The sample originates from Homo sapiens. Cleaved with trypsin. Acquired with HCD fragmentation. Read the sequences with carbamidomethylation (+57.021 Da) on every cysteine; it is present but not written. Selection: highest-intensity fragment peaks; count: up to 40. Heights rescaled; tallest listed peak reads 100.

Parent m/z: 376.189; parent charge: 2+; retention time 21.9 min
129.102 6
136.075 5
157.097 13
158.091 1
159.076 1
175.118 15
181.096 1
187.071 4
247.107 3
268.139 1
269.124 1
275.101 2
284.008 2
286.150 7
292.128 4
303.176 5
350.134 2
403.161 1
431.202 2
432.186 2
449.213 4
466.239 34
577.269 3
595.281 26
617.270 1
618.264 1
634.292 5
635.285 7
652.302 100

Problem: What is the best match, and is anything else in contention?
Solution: {"VGEYQR": "99%"}

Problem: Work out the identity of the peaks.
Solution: a(2) (129.102), Imm-Y (136.075), b(2) (157.097), y(1)-NH3 (158.091), int(GE-CO) (159.076), y(1) (175.118), int(GE) (187.071), y(2)-NH3 (286.150), int(YQ) (292.128), y(2) (303.176), int(GEY) (350.134), y(3)-NH3 (449.213), y(3) (466.239), y(4)-H2O (577.269), y(4) (595.281), y(5)-H2O (634.292), y(5) (652.302)

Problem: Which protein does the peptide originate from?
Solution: Ribonucleoside-diphosphate reductase subunit M2 (RRM2, P31350), residues 366 to 371.

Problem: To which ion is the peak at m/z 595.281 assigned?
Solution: Ion y(4) is the peak at m/z 595.281: the last 4 residues (EYQR), charge 1+.